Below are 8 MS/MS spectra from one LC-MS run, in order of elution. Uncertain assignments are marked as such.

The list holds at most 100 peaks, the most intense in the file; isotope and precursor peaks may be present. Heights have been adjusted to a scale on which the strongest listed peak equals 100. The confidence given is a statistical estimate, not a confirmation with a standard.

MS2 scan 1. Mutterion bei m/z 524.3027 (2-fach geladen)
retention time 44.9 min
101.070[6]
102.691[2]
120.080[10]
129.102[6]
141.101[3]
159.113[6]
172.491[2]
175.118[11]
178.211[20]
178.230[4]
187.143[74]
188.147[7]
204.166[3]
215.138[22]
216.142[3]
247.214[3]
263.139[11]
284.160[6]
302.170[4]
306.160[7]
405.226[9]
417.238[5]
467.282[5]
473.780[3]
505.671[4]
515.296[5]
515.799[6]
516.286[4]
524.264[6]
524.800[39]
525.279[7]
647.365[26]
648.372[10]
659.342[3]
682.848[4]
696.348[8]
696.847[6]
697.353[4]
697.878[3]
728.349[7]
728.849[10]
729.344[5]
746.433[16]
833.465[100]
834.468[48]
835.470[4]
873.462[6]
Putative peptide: TLSVK[GG]VMR, probability 0.99
Peaks accounted for: 175.12 = y1; 306.16 = y2; 405.23 = y3; 647.37 = y4; 746.43 = y5; 833.47 = y6; 417.24 = y6^2; 473.78 = y7^2; 215.14 = b2; 302.17 = b3; 284.16 = b3-18; 187.14 = a2; 515.30 = prec-18^2; 188.15 = a2 M+1; 216.14 = b2 M+1; 515.80 = prec-18^2 M+1; 648.37 = y4 M+1; 834.47 = y6 M+1; 835.47 = y6 M+2

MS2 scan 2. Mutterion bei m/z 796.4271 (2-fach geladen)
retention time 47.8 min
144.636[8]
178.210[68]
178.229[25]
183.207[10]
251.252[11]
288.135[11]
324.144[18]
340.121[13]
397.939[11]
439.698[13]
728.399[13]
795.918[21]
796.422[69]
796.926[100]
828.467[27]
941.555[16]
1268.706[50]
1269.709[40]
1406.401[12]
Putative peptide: HWGGNVLGPK[GG]SVAR, probability 0.60; alternatively something else, probability 0.40
Peaks accounted for: 828.47 = y7; 941.56 = y8; 1268.71 = y12; 324.14 = b2; 796.42 = prec^2; 796.93 = prec^2 M+1; 1269.71 = y12 M+1

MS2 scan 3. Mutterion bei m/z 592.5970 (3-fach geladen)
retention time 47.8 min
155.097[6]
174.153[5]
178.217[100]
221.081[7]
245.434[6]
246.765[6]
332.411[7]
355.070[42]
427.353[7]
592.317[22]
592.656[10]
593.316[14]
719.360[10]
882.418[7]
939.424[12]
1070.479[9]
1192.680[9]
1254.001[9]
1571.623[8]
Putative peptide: ATC[Carbamidomethyl]MK[GG]MGYEEVSQK, probability 0.90
Peaks accounted for: 719.36 = y6; 882.42 = y7; 939.42 = y8; 1070.48 = y9

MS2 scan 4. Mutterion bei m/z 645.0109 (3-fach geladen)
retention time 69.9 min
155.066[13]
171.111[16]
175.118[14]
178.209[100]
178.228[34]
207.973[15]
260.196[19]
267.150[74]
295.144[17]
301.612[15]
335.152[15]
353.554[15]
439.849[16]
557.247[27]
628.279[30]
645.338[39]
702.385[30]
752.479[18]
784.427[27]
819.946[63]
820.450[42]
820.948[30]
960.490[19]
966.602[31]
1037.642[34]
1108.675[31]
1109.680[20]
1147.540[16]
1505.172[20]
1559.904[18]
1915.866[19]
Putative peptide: FFADDTQAALTK[GG]HLLK, probability 0.90
Peaks accounted for: 260.20 = y2; 752.48 = y5; 966.60 = y7; 1037.64 = y8; 1108.68 = y9; 784.43 = y13^2; 819.95 = y14^2; 295.14 = b2; 267.15 = a2; 820.45 = y14^2 M+1; 820.95 = y14^2 M+2; 1109.68 = y9 M+1

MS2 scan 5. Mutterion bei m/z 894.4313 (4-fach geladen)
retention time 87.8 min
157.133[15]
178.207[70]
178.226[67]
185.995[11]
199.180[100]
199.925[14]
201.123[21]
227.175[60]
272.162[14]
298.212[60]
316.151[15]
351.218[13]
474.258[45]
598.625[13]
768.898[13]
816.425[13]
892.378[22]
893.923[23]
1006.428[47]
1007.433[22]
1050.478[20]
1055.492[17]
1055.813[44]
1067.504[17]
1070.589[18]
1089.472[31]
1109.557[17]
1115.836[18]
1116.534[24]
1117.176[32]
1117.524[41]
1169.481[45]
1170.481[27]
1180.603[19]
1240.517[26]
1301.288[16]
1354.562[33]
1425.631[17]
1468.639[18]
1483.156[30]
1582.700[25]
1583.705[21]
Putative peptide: LIALSIDSVEDHLAWSK[GG]DINAYNC[Carbamidomethyl]EEPTEK, probability 0.90
Peaks accounted for: 474.26 = y4; 892.38 = y7; 1006.43 = y8; 1169.48 = y9; 1240.52 = y10; 1354.56 = y11; 1582.70 = y13; 1055.49 = y26^3; 227.18 = b2; 298.21 = b3; 199.18 = a2; 201.12 = internal LS; 272.16 = internal ALS; 316.15 = internal SID; 1007.43 = y8 M+1; 1170.48 = y9 M+1; 1583.71 = y13 M+1

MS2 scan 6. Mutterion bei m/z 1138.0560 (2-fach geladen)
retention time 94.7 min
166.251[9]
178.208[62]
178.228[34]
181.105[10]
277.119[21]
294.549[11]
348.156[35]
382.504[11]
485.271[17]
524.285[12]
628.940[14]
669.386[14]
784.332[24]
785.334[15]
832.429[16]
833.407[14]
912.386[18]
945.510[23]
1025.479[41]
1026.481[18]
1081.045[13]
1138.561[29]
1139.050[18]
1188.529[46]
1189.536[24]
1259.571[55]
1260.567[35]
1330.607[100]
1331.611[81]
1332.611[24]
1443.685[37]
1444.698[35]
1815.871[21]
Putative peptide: FEALEK[GG]IAAYLQSDQFC[Carbamidomethyl]K, probability 0.99
Peaks accounted for: 784.33 = y6; 912.39 = y7; 1025.48 = y8; 1188.53 = y9; 1259.57 = y10; 1330.61 = y11; 1443.69 = y12; 277.12 = b2; 348.16 = b3; 832.43 = b6; 945.51 = b7; 485.27 = internal LEK[GG]; 785.33 = y6 M+1; 1026.48 = y8 M+1; 1189.54 = y9 M+1; 1260.57 = y10 M+1; 1331.61 = y11 M+1; 1332.61 = y11 M+2; 1444.70 = y12 M+1

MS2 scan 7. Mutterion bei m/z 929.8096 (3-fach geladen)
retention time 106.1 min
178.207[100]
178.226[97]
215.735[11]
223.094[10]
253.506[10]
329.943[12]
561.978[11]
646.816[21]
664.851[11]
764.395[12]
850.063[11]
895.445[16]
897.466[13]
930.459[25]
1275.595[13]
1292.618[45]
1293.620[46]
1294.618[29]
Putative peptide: GVPGPFLVC[Carbamidomethyl]GPLSTLPNWMAEFK[GG]R, probability 0.60; alternatively something else, probability 0.40
Peaks accounted for: 764.40 = y5; 895.45 = y6; 1292.62 = y9; 646.82 = y9^2; 1275.60 = y9-17; 1293.62 = y9 M+1; 1294.62 = y9 M+2

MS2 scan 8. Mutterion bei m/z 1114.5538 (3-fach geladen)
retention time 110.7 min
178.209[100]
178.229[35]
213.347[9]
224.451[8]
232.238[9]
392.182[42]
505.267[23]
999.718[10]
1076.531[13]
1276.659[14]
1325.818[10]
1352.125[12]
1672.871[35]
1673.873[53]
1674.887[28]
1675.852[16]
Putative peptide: DLYLISQMDSDQFIPIWTVANMEEIK[GG]K, probability 0.55; alternatively something else, probability 0.45
Peaks accounted for: 1276.66 = y10; 1672.87 = y13; 392.18 = b3; 505.27 = b4; 1673.87 = y13 M+1; 1674.89 = y13 M+2

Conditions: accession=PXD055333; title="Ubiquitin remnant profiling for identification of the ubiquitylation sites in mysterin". Sample species: Homo sapiens. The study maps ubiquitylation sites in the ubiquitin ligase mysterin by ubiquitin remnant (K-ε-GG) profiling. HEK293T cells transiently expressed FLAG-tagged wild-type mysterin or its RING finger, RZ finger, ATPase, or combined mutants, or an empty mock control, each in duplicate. The sample: strain: HEK293T; material: cells; genotype: mysterin RING finger mutant (H4014N) overexpression; extract: K-ε-GG ubiquitin remnant peptide enrichment. The digest was prepared with trypsin. Spectra from Orbitrap Fusion Lumos, fragmentation method HCD.